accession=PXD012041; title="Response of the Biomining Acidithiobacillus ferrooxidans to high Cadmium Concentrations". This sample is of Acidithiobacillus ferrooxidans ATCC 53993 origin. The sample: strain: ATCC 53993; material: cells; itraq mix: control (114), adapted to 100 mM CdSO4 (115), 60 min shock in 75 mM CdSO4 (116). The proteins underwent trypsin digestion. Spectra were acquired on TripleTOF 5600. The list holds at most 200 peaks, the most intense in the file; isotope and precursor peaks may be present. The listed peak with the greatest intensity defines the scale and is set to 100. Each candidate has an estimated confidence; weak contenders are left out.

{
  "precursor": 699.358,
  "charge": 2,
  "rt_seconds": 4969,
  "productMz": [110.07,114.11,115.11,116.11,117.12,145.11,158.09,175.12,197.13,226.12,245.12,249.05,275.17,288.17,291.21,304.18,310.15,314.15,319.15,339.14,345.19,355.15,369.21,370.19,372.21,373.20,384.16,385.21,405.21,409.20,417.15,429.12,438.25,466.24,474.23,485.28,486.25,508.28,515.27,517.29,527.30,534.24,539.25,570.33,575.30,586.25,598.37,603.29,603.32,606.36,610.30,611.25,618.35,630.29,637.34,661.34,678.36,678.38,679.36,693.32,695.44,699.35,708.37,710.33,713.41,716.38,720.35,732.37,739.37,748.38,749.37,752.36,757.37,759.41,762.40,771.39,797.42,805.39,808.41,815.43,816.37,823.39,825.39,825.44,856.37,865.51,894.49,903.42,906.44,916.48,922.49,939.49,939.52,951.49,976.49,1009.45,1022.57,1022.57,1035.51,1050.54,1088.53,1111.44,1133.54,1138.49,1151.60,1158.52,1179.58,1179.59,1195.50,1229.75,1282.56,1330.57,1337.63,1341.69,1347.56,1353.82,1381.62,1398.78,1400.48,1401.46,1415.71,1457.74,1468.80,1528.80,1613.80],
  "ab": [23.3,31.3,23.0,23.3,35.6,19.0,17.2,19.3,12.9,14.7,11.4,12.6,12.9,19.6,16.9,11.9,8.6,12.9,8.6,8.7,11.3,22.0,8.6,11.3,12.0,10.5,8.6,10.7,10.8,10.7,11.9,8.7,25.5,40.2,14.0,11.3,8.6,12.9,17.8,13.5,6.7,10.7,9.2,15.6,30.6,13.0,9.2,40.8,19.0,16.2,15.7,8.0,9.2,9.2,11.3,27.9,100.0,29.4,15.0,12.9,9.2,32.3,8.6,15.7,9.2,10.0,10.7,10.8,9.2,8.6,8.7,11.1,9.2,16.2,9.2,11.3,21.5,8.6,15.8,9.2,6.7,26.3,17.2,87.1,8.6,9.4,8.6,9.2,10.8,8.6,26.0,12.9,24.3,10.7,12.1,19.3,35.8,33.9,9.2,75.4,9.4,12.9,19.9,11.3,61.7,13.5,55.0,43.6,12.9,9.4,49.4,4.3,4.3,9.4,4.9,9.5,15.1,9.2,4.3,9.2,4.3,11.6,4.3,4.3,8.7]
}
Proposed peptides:
* (+144.10)-VRYDFPQEIS, probability 98%
Molecular formula: C61[13C]3H96N15[15N]O19; Calculated mass: 1396.7109 Da; Organism: Acidithiobacillus ferrooxidans; Precursor neutral mass: 1396.701 Da
Marked peaks: 114.11 = tag reporter, 115.11 = tag reporter, 116.11 = tag reporter, 117.12 = tag reporter, 145.11 = tag ion, 661.34 = b4-NH3, 678.36 = b4, 720.35 = y6, 808.41 = b5-NH3, 825.44 = b5, 894.49 = a6, 922.49 = b6, 1050.54 = b7, 1151.60 = a8, 1179.59 = b8